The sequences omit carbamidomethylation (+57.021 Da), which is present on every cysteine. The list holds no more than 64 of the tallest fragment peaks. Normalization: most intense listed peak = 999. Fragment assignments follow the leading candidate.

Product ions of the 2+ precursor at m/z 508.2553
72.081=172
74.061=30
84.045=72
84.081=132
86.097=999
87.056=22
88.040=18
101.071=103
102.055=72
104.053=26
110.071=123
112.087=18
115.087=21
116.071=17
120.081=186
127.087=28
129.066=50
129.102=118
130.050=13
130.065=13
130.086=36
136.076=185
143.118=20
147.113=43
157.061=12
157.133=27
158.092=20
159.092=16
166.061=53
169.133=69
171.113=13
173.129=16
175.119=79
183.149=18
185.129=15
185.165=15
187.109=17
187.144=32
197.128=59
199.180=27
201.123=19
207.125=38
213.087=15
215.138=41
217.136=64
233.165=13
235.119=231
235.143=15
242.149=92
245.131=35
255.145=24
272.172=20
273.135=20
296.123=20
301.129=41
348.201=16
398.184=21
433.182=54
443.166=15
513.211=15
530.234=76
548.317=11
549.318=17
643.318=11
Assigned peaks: 296.123 = y2 | 433.182 = y3 | 530.234 = y4 | 643.318 = y5 | 129.066 = b2 | 242.149 = b3 | 513.211 = y4-NH3 | 101.071 = a2 | 157.133 = internal AL-CO | 185.129 = internal AL | 207.125 = internal PH-CO | 217.136 = internal LM-CO | 235.119 = internal PH | 245.131 = internal LM | 273.135 = internal HY-CO | 301.129 = internal HY | 348.201 = internal LPH | 398.184 = internal PHY | 86.097 = Imm-L/I | 87.056 = Imm-N | 104.053 = Imm-M | 110.071 = Imm-H | 136.076 = Imm-Y
Rank 1: GALMLPHYN
Probability: 0.80
Neutral mass: 1014.496 Da

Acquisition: The protease here was trypsin. Fragmentation was done with HCD.